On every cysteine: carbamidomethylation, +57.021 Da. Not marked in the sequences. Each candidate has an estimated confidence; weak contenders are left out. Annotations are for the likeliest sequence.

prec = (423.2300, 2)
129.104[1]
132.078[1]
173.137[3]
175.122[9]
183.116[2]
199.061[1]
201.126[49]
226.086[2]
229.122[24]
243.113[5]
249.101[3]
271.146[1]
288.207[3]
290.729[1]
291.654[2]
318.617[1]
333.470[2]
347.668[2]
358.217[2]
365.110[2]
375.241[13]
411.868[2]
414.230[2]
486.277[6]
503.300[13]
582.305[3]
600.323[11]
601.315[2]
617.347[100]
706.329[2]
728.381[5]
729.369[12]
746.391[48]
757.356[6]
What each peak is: 175.12 -> y(1) +R, 288.21 -> y(2) +L, 375.24 -> y(3) +S, 503.30 -> y(4) +Q, 617.35 -> y(5) +N, 746.39 -> y(6) +E, 229.12 -> b(2) +VE, 358.22 -> y(3)-NH3, 486.28 -> y(4)-NH3, 600.32 -> y(5)-NH3, 728.38 -> y(6)-H2O, 729.37 -> y(6)-NH3, 201.13 -> a(2), 414.23 -> p-H2O(2+), 243.11 -> int(NQ)
Possible sequences:
* VENQSLR - 0.99
Modified residues: none
Chemical formula: C34H60N12O13
Bond coverage: 6 of 6
From protein: Elongation factor 1-delta (EEF1D, P29692)
Stretches of unproven order: none

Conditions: The sample was sourced from Homo sapiens. Spectra were acquired by HCD fragmentation.